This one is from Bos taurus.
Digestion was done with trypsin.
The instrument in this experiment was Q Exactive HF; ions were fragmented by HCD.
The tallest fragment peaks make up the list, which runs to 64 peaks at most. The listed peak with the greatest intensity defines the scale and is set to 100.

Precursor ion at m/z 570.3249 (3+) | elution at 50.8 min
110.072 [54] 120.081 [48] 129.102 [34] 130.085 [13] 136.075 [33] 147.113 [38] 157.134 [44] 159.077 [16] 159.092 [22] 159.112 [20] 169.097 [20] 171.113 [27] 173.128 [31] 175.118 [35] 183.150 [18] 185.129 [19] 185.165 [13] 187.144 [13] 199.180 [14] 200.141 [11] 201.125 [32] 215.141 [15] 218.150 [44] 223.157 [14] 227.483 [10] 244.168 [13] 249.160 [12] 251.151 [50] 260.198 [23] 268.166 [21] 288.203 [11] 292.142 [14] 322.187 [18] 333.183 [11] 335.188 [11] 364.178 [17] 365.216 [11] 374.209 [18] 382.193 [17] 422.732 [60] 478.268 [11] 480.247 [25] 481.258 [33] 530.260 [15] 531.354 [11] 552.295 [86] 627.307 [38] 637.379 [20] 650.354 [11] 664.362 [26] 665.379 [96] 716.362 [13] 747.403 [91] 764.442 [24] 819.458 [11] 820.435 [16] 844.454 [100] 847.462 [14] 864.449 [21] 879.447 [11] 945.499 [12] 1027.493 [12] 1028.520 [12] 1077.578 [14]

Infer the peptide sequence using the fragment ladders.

Precursor: m/z 570.3249; charge: 3+; neutral mass: 1707.953 Da.

y ladder as read from the C-terminus, with water plus a proton (19.018) as the base:
y1 147.113: +128.095 = K
y2 218.150: +71.037 = A
y3 333.183: +115.033 = D
y4 480.247: +147.064 = F
y6 650.354: +170.107 = a gap that may be A + V, or G + L/I (this step gives no order)
y7 747.403: +97.049 = P
y8 844.454: +97.051 = P
y9 945.499: +101.045 = T
Step from the final y ion to the whole peptide (MH+): 763.46 = an open gap

The b series is read from the N-terminus and starts from a proton (1.007):
b2 251.151: +250.144 = a gap that may be H + L/I (this step gives no order)
b3 382.193: +131.042 = M
b4 481.258: +99.065 = V
b5 552.295: +71.037 = A
b6 665.379: +113.084 = L/I
b7 764.442: +99.063 = V

That gives (250.144 Da)MVALVTPP(170.107 Da)FDAK; these steps do not settle the rest. Any L could be I.

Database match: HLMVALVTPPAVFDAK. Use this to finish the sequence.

250.144 Da is HL, whose residues add up to 250.143.
170.107 Da is AV, whose residues add up to 170.106.
Whole peptide: calculated 1707.938 Da, measured 1707.953.

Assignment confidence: 0.90
Peak annotations: [(110.072, "H immonium"), (120.081, "F immonium"), (129.102, "y1-H2O"), (130.085, "y1-NH3"), (147.113, "y1"), (157.134, "int AL-CO"), (169.097, "int PA"), (171.113, "int VA"), (185.129, "int AL"), (200.141, "y2-H2O"), (201.125, "y2-NH3"), (218.150, "y2"), (223.157, "a2"), (251.151, "b2"), (268.166, "int PAV"), (333.183, "y3"), (364.178, "b3-H2O"), (365.216, "int PPAV"), (374.209, "y7++"), (382.193, "b3"), (422.732, "y8++"), (480.247, "y4"), (481.258, "b4"), (530.260, "int PAVFD"), (552.295, "b5"), (650.354, "y6"), (665.379, "b6"), (747.403, "y7"), (764.442, "b7"), (844.454, "y8"), (945.499, "y9")]